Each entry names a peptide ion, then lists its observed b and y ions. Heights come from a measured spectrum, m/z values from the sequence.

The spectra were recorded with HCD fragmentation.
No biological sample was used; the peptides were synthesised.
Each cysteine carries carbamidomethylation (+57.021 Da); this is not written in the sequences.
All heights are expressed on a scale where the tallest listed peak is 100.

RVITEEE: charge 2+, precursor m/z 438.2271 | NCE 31
728.394/57.0 "b6"
599.351/100.0 "b5"
470.309/28.0 "b4"
369.261/31.0 "b3"
277.103/5.0 "y2"
256.177/12.0 "b2"
148.060/73.0 "y1"

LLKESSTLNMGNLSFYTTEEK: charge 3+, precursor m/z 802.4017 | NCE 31
1533.689/4.0 "y13"
1419.646/8.0 "y12"
1288.606/37.0 "y11"
1231.584/12.0 "y10"
1117.541/23.0 "y9"
1004.457/100.0 "y8"
950.480/3.0 "b17^2"
917.425/52.0 "y7"
872.509/15.0 "b8"
770.357/58.0 "y6"
759.425/21.0 "b7"
701.374/4.0 "b13^2"
658.377/5.0 "b6"
644.832/3.0 "b12^2"
607.293/62.0 "y5"
587.810/4.0 "b11^2"
571.345/7.0 "b5"
559.300/5.0 "b10^2"
506.246/37.0 "y4"
493.779/6.0 "b9^2"
484.313/14.0 "b4"
405.198/16.0 "y3"
355.270/5.0 "b3"
276.155/19.0 "y2"
227.175/21.0 "b2"
203.103/6.0 "y3^2"
147.113/19.0 "y1"

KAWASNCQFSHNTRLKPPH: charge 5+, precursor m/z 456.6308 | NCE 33
962.553/1.0 "y8"
731.389/3.0 "y12^2"
667.360/15.0 "y11^2"
608.297/2.0 "y15^3"
593.826/20.0 "y10^2"
579.286/2.0 "y14^3"
550.310/13.0 "y9^2"
544.288/7.0 "b5"
541.272/10.0 "y13^3"
481.780/14.0 "y8^2"
478.277/1.0 "y4"
457.256/37.0 "b4"
445.242/15.0 "y11^3"
424.759/5.0 "y7^2"
396.220/11.0 "y10^3"
386.219/9.0 "b3"
367.209/6.0 "y9^3"
350.182/36.0 "y3"
272.648/2.0 "b5^2"
253.130/14.0 "y2"
200.139/7.0 "b2"
156.077/100.0 "y1"

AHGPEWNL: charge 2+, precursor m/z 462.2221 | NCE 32
792.342/25.0 "b7"
678.299/37.0 "b6"
492.220/100.0 "b5"
396.675/3.0 "b7^2"
339.653/6.0 "b6^2"
266.125/30.0 "b3"
246.614/2.0 "b5^2"
246.145/13.0 "y2"
209.103/74.0 "b2"
132.102/48.0 "y1"

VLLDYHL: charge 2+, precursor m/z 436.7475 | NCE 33
773.419/27.0 "y6"
660.335/76.0 "y5"
547.251/38.0 "y4"
432.224/58.0 "y3"
269.161/100.0 "y2"
213.160/34.0 "b2"

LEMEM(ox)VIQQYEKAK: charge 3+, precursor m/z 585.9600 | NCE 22
894.468/3.0 "y7"
821.894/25.0 "y13^2"
766.409/2.0 "y6"
757.373/100.0 "y12^2"
749.321/3.0 "b6"
691.853/12.0 "y11^2"
638.351/2.0 "y5"
627.332/5.0 "y10^2"
553.814/1.0 "y9^2"
504.280/1.0 "y8^2"
447.738/1.0 "y7^2"
374.174/1.0 "b3"
243.134/30.0 "b2"
147.113/1.0 "y1"